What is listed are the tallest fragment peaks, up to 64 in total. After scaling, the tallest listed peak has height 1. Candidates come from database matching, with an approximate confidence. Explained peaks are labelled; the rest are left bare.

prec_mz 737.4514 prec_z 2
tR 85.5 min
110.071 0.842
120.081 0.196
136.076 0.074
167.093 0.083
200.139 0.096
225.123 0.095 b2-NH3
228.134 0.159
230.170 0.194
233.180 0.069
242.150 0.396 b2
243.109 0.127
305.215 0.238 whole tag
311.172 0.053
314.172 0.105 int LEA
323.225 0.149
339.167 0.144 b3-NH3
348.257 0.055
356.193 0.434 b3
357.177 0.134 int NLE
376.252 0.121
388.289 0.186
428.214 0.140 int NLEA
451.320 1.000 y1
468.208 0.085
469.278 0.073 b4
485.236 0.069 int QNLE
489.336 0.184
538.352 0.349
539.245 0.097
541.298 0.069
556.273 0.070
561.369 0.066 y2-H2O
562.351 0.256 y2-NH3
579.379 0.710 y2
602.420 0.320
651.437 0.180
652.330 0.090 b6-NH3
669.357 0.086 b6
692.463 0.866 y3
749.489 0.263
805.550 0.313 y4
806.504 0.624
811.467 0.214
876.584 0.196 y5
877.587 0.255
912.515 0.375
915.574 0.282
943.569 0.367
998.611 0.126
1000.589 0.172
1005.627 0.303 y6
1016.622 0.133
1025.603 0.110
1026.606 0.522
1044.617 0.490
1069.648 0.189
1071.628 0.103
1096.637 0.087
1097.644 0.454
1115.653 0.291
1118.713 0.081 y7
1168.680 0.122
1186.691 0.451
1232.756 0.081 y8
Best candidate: IQNLEALLQK(+304.21) - 99%
PTMs: a TMTpro tag on K10; Molecular formula: C60[13C]7H117N15[15N]2O19; Mass error: -0.3 ppm; Intensity explained: 39%; Cleavages seen: 8 of 9; From protein: Early endosome antigen 1 (Eea1, A0A8I6AIN6); Location: 672-681; Species: Rattus norvegicus; Neutral mass: 1472.888 Da

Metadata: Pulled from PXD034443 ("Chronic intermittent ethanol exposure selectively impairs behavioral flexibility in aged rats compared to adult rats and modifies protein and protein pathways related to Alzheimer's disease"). Organism: Rattus norvegicus. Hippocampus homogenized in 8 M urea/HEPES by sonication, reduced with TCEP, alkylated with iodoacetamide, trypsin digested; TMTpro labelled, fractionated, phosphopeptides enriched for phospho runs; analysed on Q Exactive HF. Experimental condition: material: hippocampus; time: young adult (8 weeks old at start); tmt mix: ethanol gavage and water gavage rats; fraction: 6. Digestion: trypsin. Acquisition was done on Q Exactive HF.